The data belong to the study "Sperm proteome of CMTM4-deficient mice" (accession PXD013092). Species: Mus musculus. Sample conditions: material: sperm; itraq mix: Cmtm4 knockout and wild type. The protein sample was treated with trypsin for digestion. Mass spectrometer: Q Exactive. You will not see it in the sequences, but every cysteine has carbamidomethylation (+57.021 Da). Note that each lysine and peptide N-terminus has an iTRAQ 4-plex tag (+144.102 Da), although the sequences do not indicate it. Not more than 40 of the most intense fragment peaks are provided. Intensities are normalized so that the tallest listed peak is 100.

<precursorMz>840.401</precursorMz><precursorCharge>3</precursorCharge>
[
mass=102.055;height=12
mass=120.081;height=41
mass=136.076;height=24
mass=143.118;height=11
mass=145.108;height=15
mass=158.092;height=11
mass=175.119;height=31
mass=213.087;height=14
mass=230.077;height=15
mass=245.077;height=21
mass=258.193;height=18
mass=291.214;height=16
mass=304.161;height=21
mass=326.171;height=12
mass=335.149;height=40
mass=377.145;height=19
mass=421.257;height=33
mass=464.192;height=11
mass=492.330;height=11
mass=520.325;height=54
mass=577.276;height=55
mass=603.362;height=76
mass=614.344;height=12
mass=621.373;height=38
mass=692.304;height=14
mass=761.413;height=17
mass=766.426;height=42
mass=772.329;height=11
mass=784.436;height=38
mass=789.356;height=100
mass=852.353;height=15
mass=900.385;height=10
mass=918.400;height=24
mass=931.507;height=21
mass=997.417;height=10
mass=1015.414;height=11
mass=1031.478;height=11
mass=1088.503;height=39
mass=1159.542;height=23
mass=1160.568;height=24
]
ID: LYVTYFGGDEAAGLEPDLECR (confidence 99%)
Modified residues: only the fixed ones
Formula: C109[13C]3H167N26[15N]O37S
Calculated monoisotopic mass: 2518.1808 Da
Backbone bonds with an ion: 17 of 20
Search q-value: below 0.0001
Taxon: Mus musculus
Precursor neutral mass: 2518.181 Da
Order taken from the database: G7-D9, E10-A11
Fragment annotation: [(175.12, "y1"), (335.15, "y2"), (464.19, "y3"), (577.28, "y4"), (692.30, "y5"), (789.36, "y6"), (918.40, "y7"), (1031.48, "y8"), (1088.50, "y9"), (1159.54, "y10"), (258.19, "b1"), (421.26, "b2"), (520.33, "b3"), (621.37, "b4"), (784.44, "b5"), (931.51, "b6"), (1160.57, "b9"), (158.09, "y1-NH3"), (772.33, "y6-NH3"), (900.39, "y7-H2O"), (603.36, "b4-H2O"), (766.43, "b5-H2O"), (492.33, "a3"), (213.09, "PD internal"), (230.08, "GGD internal"), (245.08, "DE internal"), (326.17, "PDL internal"), (377.15, "FGGD internal"), (102.06, "imm(E)"), (120.08, "imm(F)"), (136.08, "imm(Y)"), (145.11, "intact tag")]